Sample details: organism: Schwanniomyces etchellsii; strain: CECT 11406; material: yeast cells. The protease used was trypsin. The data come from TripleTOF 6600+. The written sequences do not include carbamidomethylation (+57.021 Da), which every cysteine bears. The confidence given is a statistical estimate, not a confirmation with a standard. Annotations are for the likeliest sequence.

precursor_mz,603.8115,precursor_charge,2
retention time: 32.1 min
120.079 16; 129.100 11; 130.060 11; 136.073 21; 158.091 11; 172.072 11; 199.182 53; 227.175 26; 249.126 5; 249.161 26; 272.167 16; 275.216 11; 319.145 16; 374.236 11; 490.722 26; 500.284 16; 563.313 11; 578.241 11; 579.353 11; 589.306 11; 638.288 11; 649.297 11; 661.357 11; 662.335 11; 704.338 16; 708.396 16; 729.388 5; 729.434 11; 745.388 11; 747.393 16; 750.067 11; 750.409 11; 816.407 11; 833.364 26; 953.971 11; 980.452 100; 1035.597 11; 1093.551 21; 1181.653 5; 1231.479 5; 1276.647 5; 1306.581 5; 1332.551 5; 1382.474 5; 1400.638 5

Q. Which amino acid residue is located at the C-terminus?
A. R, that is, arginine.

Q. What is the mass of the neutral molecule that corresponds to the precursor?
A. Computed: 1205.608 Da. Method: (m/z − 1.00728) × 2.

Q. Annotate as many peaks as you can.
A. immonium F = 120.08; y(1)-17 = 158.09; a(2) = 199.18; b(2) = 227.18; b(3) = 374.24; y(7)^2 = 490.72; y(4) = 589.31; y(5) = 704.34; y(6) = 833.36; y(7) = 980.45; y(8) = 1093.55

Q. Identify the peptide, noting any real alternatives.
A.
1) LLFEDDLWR	99%